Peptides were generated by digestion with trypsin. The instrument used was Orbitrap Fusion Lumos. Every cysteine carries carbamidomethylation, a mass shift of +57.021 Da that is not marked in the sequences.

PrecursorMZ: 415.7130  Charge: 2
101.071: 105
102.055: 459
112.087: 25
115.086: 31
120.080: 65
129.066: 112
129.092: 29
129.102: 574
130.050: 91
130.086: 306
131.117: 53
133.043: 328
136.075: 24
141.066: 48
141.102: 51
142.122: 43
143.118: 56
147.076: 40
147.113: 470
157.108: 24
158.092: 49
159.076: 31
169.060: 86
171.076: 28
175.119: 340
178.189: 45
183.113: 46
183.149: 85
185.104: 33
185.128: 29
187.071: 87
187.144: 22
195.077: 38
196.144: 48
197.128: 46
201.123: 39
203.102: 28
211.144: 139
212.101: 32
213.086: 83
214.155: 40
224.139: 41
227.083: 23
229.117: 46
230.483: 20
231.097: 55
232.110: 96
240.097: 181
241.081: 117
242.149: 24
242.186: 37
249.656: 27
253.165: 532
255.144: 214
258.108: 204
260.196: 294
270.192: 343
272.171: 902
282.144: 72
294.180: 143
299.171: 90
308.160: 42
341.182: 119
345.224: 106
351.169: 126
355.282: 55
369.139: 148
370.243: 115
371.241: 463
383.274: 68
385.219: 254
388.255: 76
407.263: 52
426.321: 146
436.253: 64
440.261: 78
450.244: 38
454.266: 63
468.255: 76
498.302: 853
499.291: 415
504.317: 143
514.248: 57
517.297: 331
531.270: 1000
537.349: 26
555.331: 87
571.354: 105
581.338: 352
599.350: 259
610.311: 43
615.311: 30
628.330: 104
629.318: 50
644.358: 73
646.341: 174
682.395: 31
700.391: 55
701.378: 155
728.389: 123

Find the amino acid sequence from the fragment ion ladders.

With a charge of 2+, the precursor at m/z 415.7130 amounts to 829.411 Da as a neutral molecule.

The y series is read from the C-terminus and starts from water plus a proton (19.018):
y1 175.119: +156.101 = R
y2 272.171: +97.052 = P
y3 371.241: +99.070 = V
y4 531.270: +160.029 = C(+57.02)
y5 644.358: +113.088 = L/I
y6 701.378: +57.020 = G
Subtracting the last y ion from MH+: 129.04 = E

Calculated mass 829.412 Da; matched peptide EGLCVPR. These steps cannot tell L from I.

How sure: 99%
Assigned peaks: 175.119 y1 +R, 272.171 y2 +P, 371.241 y3 +V, 531.270 y4 +C, 644.358 y5 +L, 701.378 y6 +G, 187.071 b2 +EG, 157.108 y1-18, 158.092 y1-17, 255.144 y2-17, 514.248 y4-17, 169.060 b2-18, 282.144 b3-18, 102.055 a1, 159.076 a2, 112.087 R-17 immonium, 133.043 C(cam) immonium